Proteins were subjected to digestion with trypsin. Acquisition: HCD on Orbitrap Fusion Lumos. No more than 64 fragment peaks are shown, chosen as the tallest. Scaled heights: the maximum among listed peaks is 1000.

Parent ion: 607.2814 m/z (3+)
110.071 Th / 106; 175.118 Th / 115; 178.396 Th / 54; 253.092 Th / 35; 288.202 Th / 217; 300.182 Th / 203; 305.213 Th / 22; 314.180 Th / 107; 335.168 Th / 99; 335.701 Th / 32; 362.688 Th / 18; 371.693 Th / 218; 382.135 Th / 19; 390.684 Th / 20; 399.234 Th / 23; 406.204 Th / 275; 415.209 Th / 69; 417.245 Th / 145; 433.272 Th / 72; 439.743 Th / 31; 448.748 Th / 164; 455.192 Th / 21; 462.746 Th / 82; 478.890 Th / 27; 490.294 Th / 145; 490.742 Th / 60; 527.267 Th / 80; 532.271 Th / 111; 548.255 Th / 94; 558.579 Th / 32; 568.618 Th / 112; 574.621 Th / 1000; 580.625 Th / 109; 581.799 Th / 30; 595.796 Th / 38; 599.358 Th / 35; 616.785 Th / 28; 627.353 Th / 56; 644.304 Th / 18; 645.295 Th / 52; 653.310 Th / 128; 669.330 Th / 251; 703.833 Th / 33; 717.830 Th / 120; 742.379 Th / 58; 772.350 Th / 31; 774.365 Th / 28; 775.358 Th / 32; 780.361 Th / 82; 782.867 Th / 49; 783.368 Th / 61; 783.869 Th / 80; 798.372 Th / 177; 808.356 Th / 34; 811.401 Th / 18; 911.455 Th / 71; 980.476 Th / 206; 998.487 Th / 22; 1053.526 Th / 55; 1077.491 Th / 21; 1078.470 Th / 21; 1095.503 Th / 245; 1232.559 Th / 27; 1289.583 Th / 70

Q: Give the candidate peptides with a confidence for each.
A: (tmtpro)-QGHDS(ph)LEHDELR
ID confidence: 99%
Could also be: -

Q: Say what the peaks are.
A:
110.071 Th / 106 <immonium H>; 175.118 Th / 115 <y1+>; 178.396 Th / 54 <n/a>; 253.092 Th / 35 <int HD>; 288.202 Th / 217 <y2+>; 300.182 Th / 203 <n/a>; 305.213 Th / 22 <intact tag>; 314.180 Th / 107 <b3++>; 335.168 Th / 99 <y5++>; 335.701 Th / 32 <n/a>; 362.688 Th / 18 <b4-H2O++>; 371.693 Th / 218 <b4++>; 382.135 Th / 19 <int EHD>; 390.684 Th / 20 <y6-H2O++>; 399.234 Th / 23 <y3-H2O+>; 406.204 Th / 275 <b5-H3PO4++>; 415.209 Th / 69 <n/a>; 417.245 Th / 145 <y3+>; 433.272 Th / 72 <b1+>; 439.743 Th / 31 <n/a>; 448.748 Th / 164 <n/a>; 455.192 Th / 21 <b5++>; 462.746 Th / 82 <b6-H3PO4++>; 478.890 Th / 27 <n/a>; 490.294 Th / 145 <b2+>; 490.742 Th / 60 <y8-H3PO4++>; 527.267 Th / 80 <b7-H3PO4++>; 532.271 Th / 111 <y4+>; 548.255 Th / 94 <y9-H3PO4++>; 558.579 Th / 32 <n/a>; 568.618 Th / 112 <n/a>; 574.621 Th / 1000 <p-H3PO4+++>; 580.625 Th / 109 <n/a>; 581.799 Th / 30 <n/a>; 595.796 Th / 38 <b8-H3PO4++>; 599.358 Th / 35 <a3+>; 616.785 Th / 28 <y10-H3PO4++>; 627.353 Th / 56 <b3+>; 644.304 Th / 18 <n/a>; 645.295 Th / 52 <y11-H3PO4++>; 653.310 Th / 128 <b9-H3PO4++>; 669.330 Th / 251 <y5+>; 703.833 Th / 33 <n/a>; 717.830 Th / 120 <b10-H3PO4++>; 742.379 Th / 58 <b4+>; 772.350 Th / 31 <n/a>; 774.365 Th / 28 <b11-H3PO4++>; 775.358 Th / 32 <n/a>; 780.361 Th / 82 <y6-H2O+>; 782.867 Th / 49 <n/a>; 783.368 Th / 61 <n/a>; 783.869 Th / 80 <n/a>; 798.372 Th / 177 <y6+>; 808.356 Th / 34 <n/a>; 811.401 Th / 18 <b5-H3PO4+>; 911.455 Th / 71 <y7+>; 980.476 Th / 206 <y8-H3PO4+>; 998.487 Th / 22 <n/a>; 1053.526 Th / 55 <b7-H3PO4+>; 1077.491 Th / 21 <n/a>; 1078.470 Th / 21 <n/a>; 1095.503 Th / 245 <y9-H3PO4+>; 1232.559 Th / 27 <y10-H3PO4+>; 1289.583 Th / 70 <y11-H3PO4+>

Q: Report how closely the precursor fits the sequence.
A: The calculated m/z comes out at 607.2814, for an error of +0.1 ppm.

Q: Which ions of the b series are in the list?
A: b1, b2, b3, b4 and b5.

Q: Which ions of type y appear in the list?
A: y1, y2, y3, y4, y5, y6 and y7.

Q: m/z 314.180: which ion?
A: m/z 314.180 represents b3++, namely the first 3 residues (QGH), charge 2+.